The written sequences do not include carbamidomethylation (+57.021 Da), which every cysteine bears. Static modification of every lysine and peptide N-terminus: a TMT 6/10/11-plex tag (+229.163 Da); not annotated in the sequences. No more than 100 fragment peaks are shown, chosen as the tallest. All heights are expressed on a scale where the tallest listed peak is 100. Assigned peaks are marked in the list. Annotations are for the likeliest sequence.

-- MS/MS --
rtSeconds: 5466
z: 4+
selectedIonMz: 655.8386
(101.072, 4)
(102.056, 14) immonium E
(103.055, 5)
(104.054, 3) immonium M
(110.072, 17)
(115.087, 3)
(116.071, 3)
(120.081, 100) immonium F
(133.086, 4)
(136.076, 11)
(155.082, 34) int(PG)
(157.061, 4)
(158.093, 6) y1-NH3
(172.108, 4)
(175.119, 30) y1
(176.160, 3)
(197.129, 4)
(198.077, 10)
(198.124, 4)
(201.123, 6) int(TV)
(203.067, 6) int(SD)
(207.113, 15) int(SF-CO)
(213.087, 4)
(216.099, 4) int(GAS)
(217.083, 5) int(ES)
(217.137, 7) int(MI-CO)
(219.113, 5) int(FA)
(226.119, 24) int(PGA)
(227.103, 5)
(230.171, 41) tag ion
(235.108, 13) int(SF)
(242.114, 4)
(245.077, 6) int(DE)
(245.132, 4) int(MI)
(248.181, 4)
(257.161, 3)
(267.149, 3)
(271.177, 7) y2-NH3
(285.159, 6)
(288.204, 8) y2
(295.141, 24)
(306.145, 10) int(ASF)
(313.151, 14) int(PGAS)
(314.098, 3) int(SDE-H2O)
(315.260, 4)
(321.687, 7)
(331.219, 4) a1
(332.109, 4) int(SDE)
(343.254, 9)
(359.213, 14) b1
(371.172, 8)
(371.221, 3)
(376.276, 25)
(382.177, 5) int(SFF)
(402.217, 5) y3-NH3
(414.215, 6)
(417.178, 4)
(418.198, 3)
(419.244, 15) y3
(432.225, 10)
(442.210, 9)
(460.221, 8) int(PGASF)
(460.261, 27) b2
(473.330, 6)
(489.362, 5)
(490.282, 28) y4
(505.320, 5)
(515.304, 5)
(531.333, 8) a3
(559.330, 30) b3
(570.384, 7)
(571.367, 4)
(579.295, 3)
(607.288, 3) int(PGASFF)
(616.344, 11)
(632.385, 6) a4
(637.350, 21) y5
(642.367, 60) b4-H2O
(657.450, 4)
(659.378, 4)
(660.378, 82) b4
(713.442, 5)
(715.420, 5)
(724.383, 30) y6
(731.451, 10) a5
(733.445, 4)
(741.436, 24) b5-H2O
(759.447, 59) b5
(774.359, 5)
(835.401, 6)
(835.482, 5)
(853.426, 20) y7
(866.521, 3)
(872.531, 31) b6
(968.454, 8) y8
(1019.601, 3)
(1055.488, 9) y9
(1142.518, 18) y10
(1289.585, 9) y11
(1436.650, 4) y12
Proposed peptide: ETVTVLPGASFFSSDESFAMIR
How sure: 99%
Modifications: only the fixed ones | Cleavages seen: 18 of 21 | Measured neutral mass: 2619.325 Da | Stretches of unproven order: P7-S10

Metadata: Species sampled: Mus musculus. Experimental condition: material: skeletal muscle. Digestion: trypsin. Acquisition was done on Q Exactive HF.